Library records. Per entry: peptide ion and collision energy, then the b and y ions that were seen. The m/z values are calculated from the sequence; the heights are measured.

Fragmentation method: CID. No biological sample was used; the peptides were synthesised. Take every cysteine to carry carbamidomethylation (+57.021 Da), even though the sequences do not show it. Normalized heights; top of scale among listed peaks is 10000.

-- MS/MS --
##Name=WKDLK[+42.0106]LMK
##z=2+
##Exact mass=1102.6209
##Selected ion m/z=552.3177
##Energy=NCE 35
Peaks
m/z 789.454 (10000) = y6+
m/z 674.427 (1300) = y5+
m/z 917.549 (1000) = y7+
m/z 957.523 (1000) = b7+
m/z 315.182 (700) = b2+
m/z 459.278 (700) = y7++
m/z 543.293 (700) = b4+
m/z 391.237 (600) = y3+
m/z 430.208 (600) = b3+
m/z 561.343 (600) = y4+
m/z 826.482 (500) = b6+
m/z 278.153 (400) = y2+
m/z 713.398 (400) = b5+
m/z 413.745 (100) = b6++

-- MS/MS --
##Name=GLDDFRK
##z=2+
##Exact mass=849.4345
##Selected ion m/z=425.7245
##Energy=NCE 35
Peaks
m/z 680.336 (10000) = y5+
m/z 340.672 (6802) = y5++
m/z 450.282 (4700) = y3+
m/z 565.309 (3799) = y4+
m/z 171.113 (2500) = b2+
m/z 397.214 (2000) = y6++
m/z 283.158 (1200) = y4++
m/z 286.140 (1200) = b3+
m/z 704.336 (1100) = b6+
m/z 401.167 (1000) = b4+
m/z 303.214 (400) = y2+
m/z 147.113 (300) = y1+
m/z 548.235 (200) = b5+
m/z 352.672 (100) = b6++

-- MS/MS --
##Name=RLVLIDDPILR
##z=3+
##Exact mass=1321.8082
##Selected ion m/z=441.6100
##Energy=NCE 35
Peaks
m/z 482.345 (10000) = b4+
m/z 249.674 (8501) = y4++
m/z 498.340 (7998) = y4+
m/z 413.245 (6250) = b7++
m/z 595.429 (5874) = b5+
m/z 728.394 (4751) = y6+
m/z 298.218 (3999) = b5++
m/z 307.187 (3999) = y5++
m/z 364.701 (3750) = y6++
m/z 613.367 (3125) = y5+
m/z 710.456 (2876) = b6+
m/z 825.483 (2625) = b7+
m/z 355.732 (2500) = b6++
m/z 401.287 (2125) = y3+
m/z 369.261 (1875) = b3+
m/z 421.243 (1750) = y7++
m/z 461.771 (1625) = b8++
m/z 288.203 (1500) = y2+
m/z 175.119 (1375) = y1+
m/z 574.856 (1375) = b10++
m/z 518.313 (625) = b9++
m/z 241.676 (375) = b4++
m/z 185.134 (250) = b3++
m/z 477.785 (250) = y8++
m/z 527.319 (250) = y9++
m/z 270.192 (125) = b2+
m/z 583.861 (125) = y10++
m/z 841.478 (125) = y7+

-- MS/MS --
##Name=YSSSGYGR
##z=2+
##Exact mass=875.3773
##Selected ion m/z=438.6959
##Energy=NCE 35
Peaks
m/z 626.289 (10000) = y6+
m/z 251.103 (4099) = b2+
m/z 539.257 (1600) = y5+
m/z 452.225 (1100) = y4+
m/z 338.135 (1000) = b3+
m/z 395.204 (700) = y3+
m/z 425.167 (400) = b4+
m/z 175.119 (300) = y1+
m/z 232.140 (300) = y2+
m/z 313.648 (200) = y6++
m/z 482.188 (200) = b5+
m/z 645.251 (100) = b6+

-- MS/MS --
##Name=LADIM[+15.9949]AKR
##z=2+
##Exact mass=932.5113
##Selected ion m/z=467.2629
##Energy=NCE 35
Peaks
m/z 375.202 (10000) = y6++
m/z 410.721 (7500) = y7++
m/z 749.397 (5210) = y6+
m/z 317.689 (4167) = y5++
m/z 521.286 (4167) = y4+
m/z 300.155 (3542) = b3+
m/z 175.119 (2917) = y1+
m/z 634.370 (2708) = y5+
m/z 374.251 (2500) = y3+
m/z 185.128 (2084) = b2+
m/z 759.407 (1042) = b7+
m/z 413.239 (833) = b4+
m/z 820.435 (833) = y7+
m/z 303.214 (625) = y2+
m/z 631.312 (625) = b6+
m/z 560.275 (417) = b5+
m/z 261.147 (208) = y4++
m/z 380.207 (208) = b7++

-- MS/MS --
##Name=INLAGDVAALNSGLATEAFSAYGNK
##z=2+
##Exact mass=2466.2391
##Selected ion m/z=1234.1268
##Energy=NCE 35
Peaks
m/z 1529.723 (10000) = y15+
m/z 1158.543 (8184) = y11+
m/z 1087.505 (6729) = y10+
m/z 1415.680 (5820) = y14+
m/z 857.415 (5454) = y8+
m/z 1328.648 (5093) = y13+
m/z 1642.807 (5093) = y16+
m/z 1713.844 (4546) = y17+
m/z 639.310 (4363) = y6+
m/z 786.378 (3818) = y7+
m/z 986.458 (3455) = y9+
m/z 1784.881 (3274) = y18+
m/z 938.531 (3091) = b10+
m/z 825.446 (2727) = b9+
m/z 481.241 (2363) = y4+
m/z 1052.573 (2000) = b11+
m/z 1380.748 (1818) = b15+
m/z 754.409 (1637) = b8+
m/z 1139.605 (1637) = b12+
m/z 1271.627 (1637) = y12+
m/z 1309.711 (1637) = b14+
m/z 552.278 (1273) = y5+
m/z 683.372 (1273) = b7+
m/z 584.304 (909) = b6+
m/z 1610.838 (909) = b17+
m/z 1828.944 (909) = b19+
m/z 1196.627 (728) = b13+
m/z 1481.796 (728) = b16+
m/z 1681.875 (728) = b18+
m/z 1883.950 (728) = y19+
m/z 412.255 (364) = b4+
m/z 1028.503 (364) = y21++
m/z 1915.976 (364) = b20+
m/z 1987.013 (364) = b21+
m/z 708.344 (182) = y14++
m/z 942.479 (182) = y19++
m/z 1064.021 (182) = y22++
m/z 1177.585 (182) = y24++

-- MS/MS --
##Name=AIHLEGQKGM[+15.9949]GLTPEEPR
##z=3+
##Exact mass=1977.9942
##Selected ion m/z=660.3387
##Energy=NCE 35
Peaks
m/z 829.414 (10000) = y15++
m/z 627.310 (8755) = y5+
m/z 772.872 (8254) = y14++
m/z 854.422 (7002) = b16++
m/z 708.351 (6001) = y13++
m/z 272.172 (4252) = y2+
m/z 728.357 (4252) = y6+
m/z 898.463 (4252) = y8+
m/z 322.187 (4002) = b3+
m/z 626.329 (3251) = b12++
m/z 564.314 (2750) = b5+
m/z 676.853 (2251) = b13++
m/z 435.271 (1751) = b4+
m/z 749.394 (1500) = b7+
m/z 541.277 (1000) = b10++
m/z 615.811 (1000) = y11++
m/z 314.158 (750) = y5++
m/z 401.214 (750) = y3+
m/z 621.336 (750) = b6+
m/z 789.901 (750) = b15++
m/z 841.441 (750) = y7+
m/z 877.489 (750) = b8+
m/z 1352.699 (750) = b13+
m/z 934.510 (500) = b9+
m/z 1102.520 (500) = y10+
m/z 467.759 (250) = b9++
m/z 530.257 (250) = y4+
m/z 551.763 (250) = y10++
m/z 569.787 (250) = b11++
m/z 1251.651 (250) = b12+

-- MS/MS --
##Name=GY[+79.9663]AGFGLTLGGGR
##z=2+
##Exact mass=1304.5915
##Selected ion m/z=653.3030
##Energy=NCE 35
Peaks
m/z 730.421 (10000) = y8+
m/z 560.315 (8901) = y6+
m/z 346.183 (5601) = y4+
m/z 934.510 (5400) = y10+
m/z 576.185 (4500) = b5+
m/z 459.267 (3799) = y5+
m/z 1005.548 (3601) = y11+
m/z 746.291 (3501) = b7+
m/z 301.058 (2900) = b2+
m/z 372.096 (2600) = b3+
m/z 960.423 (2300) = b9+
m/z 877.489 (2200) = y9+
m/z 673.399 (1801) = y7+
m/z 633.207 (1300) = b6+
m/z 847.339 (1300) = b8+
m/z 429.117 (1100) = b4+
m/z 289.162 (900) = y3+
m/z 1017.444 (800) = b10+
m/z 503.277 (700) = y11++
m/z 1074.466 (300) = b11+
m/z 232.140 (200) = y2+
m/z 624.792 (200) = y12++
m/z 1131.487 (200) = b12+

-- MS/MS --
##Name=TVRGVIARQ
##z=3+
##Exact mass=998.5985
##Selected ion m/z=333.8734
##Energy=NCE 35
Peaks
m/z 374.215 (10000) = y3+
m/z 244.153 (6001) = y4++
m/z 513.314 (5200) = b5+
m/z 400.248 (4399) = y7++
m/z 487.299 (3701) = y4+
m/z 313.703 (3501) = b6++
m/z 257.161 (3201) = b5++
m/z 427.272 (2300) = b8++
m/z 449.783 (1700) = y8++
m/z 303.178 (1100) = y2+
m/z 187.611 (600) = y3++
m/z 201.123 (500) = b2+
m/z 626.398 (400) = b6+
m/z 147.076 (300) = y1+
m/z 322.198 (300) = y6++
m/z 357.224 (200) = b3+
m/z 293.687 (100) = y5++
m/z 349.221 (100) = b7++

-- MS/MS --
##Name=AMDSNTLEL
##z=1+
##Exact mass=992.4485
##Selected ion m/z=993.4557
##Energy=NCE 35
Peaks
m/z 862.361 (10000) = b8+
m/z 733.319 (6494) = b7+
m/z 620.234 (1948) = b6+
m/z 519.187 (779) = b5+
m/z 791.378 (519) = y7+
m/z 676.351 (390) = y6+
m/z 589.319 (260) = y5+
m/z 405.144 (130) = b4+
m/z 475.276 (130) = y4+

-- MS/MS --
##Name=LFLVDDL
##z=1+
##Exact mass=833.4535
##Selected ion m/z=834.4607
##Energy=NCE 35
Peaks
m/z 703.366 (10000) = b6+
m/z 374.244 (6001) = b3+
m/z 588.339 (5298) = b5+
m/z 574.308 (5200) = y5+
m/z 473.312 (4800) = b4+
m/z 461.224 (3201) = y4+
m/z 261.160 (2500) = b2+
m/z 362.156 (700) = y3+
m/z 721.377 (500) = y6+
m/z 247.129 (300) = y2+

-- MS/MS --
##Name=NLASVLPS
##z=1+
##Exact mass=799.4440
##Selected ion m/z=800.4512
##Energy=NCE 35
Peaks
m/z 598.356 (10000) = b6+
m/z 485.272 (1200) = b5+
m/z 695.409 (300) = b7+
m/z 299.171 (200) = b3+
m/z 316.187 (200) = y3+
m/z 573.324 (200) = y6+
m/z 502.287 (100) = y5+

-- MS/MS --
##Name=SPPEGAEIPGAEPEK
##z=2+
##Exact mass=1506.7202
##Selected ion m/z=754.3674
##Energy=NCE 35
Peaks
m/z 727.362 (10000) = y7+
m/z 662.325 (8198) = y13++
m/z 781.373 (4800) = b8+
m/z 1323.643 (4800) = y13+
m/z 710.851 (3201) = y14++
m/z 1097.547 (2500) = y11+
m/z 840.446 (2300) = y8+
m/z 969.489 (2200) = y9+
m/z 373.208 (1500) = y3+
m/z 1135.527 (1500) = b12+
m/z 668.289 (1200) = b7+
m/z 1040.526 (900) = y10+
m/z 539.246 (800) = b6+
m/z 1226.590 (700) = y12+
m/z 520.767 (600) = y10++
m/z 1006.484 (600) = b11+
m/z 411.187 (500) = b4+
m/z 502.251 (400) = y4+
m/z 468.209 (300) = b5+
m/z 630.309 (300) = y6+
m/z 878.425 (200) = b9+
m/z 1361.622 (200) = b14+
m/z 282.145 (100) = b3+
m/z 485.248 (100) = y9++
m/z 573.288 (100) = y5+